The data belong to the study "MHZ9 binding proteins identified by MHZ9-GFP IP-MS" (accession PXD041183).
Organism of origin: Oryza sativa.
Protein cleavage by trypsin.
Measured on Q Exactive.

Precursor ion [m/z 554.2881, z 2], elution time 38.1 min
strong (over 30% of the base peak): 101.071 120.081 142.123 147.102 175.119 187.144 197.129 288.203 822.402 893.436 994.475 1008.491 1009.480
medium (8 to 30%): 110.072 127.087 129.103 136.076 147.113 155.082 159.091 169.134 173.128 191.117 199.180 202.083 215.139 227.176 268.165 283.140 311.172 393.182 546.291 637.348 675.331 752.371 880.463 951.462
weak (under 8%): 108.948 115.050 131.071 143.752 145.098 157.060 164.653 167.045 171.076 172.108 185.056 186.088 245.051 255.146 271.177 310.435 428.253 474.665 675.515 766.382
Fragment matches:
  175.12 y1+
  288.20 y2+
  546.29 y4+
  675.33 y5+
  822.40 y6+
  893.44 y7+
  994.48 y8+
  215.14 b2+
  271.18 y2-NH3+
  197.13 b2-H2O+
  268.17 b3-H2O+
  187.14 a2+
  120.08 immonium F
Peptide call: ITAFEEELR (prob. 99%)
Mods: none; Mass error: +0.8 ppm; Matched intensity: 47%; Cleavages seen: 7 of 8; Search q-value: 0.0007; Precursor neutral mass: 1106.562 Da; Order taken from the database: none